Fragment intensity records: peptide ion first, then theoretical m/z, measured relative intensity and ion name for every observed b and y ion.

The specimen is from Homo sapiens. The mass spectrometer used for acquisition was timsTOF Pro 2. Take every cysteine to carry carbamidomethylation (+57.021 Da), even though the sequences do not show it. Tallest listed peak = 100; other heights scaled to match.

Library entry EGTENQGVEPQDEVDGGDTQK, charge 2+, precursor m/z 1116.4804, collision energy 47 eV
605.2889 Th / 81 <y6+>
659.2631 Th / 73 <b6+>
720.3159 Th / 100 <y7+>
815.3530 Th / 88 <b8+>
944.3956 Th / 37 <b9+>
948.4269 Th / 37 <y9+>
1288.5652 Th / 68 <y12+>
1417.6078 Th / 54 <y13+>
1512.6449 Th / 49 <b14+>
1573.6976 Th / 38 <y15+>
1627.6719 Th / 60 <b15+>

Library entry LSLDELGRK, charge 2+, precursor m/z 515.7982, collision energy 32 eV
360.2354 Th / 75 <y3+>
473.3195 Th / 61 <y4+>
602.3621 Th / 42 <y5+>
717.3890 Th / 14 <y6+>
830.4730 Th / 100 <y7+>
917.5051 Th / 32 <y8+>

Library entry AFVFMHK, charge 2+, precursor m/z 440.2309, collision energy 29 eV
219.1128 Th / 66 <b2+>
284.1717 Th / 73 <y2+>
415.2122 Th / 48 <y3+>
562.2806 Th / 49 <y4+>
661.3490 Th / 100 <y5+>
733.3490 Th / 43 <b6+>

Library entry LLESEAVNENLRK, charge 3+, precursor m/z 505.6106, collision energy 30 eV
227.1754 Th / 21 <b2+>
387.2169 Th / 17 <y6++>
416.2980 Th / 21 <y3+>
436.7511 Th / 15 <y7++>
472.2696 Th / 15 <y8++>
530.3409 Th / 32 <y4+>
536.7909 Th / 22 <y9++>
572.2926 Th / 13 <b5+>
580.3069 Th / 26 <y10++>
643.3297 Th / 18 <b6+>
644.8282 Th / 21 <y11++>
659.3835 Th / 13 <y5+>
701.3702 Th / 21 <y12++>
773.4265 Th / 100 <y6+>
872.4948 Th / 17 <y7+>
943.5320 Th / 11 <y8+>
1072.5746 Th / 18 <y9+>
1159.6066 Th / 9 <y10+>
1288.6492 Th / 10 <y11+>

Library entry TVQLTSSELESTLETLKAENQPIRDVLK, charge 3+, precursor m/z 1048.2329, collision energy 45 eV
329.1819 Th / 44 <b3+>
442.2660 Th / 11 <b4+>
543.3137 Th / 100 <b5+>
840.5302 Th / 45 <y7+>
846.4203 Th / 21 <b8+>
959.5044 Th / 34 <b9+>
984.5599 Th / 43 <y17++>
1028.0758 Th / 47 <y18++>
1092.5972 Th / 34 <y19++>
1149.1392 Th / 87 <y20++>
1213.6605 Th / 29 <y21++>
1257.1765 Th / 29 <y22++>
1300.6925 Th / 24 <y23++>
1351.2163 Th / 53 <y24++>
1407.7584 Th / 22 <y25++>

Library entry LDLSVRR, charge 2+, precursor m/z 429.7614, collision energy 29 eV
229.1183 Th / 87 <b2+>
331.2201 Th / 100 <y2+>
429.2344 Th / 71 <b4+>
430.2885 Th / 74 <y3+>
517.3205 Th / 57 <y4+>
630.4045 Th / 71 <y5+>
684.4039 Th / 89 <b6+>
745.4315 Th / 47 <y6+>

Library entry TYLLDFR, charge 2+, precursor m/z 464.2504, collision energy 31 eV
322.1874 Th / 67 <y2+>
437.2143 Th / 87 <y3+>
550.2984 Th / 83 <y4+>
663.3824 Th / 100 <y5+>
826.4457 Th / 52 <y6+>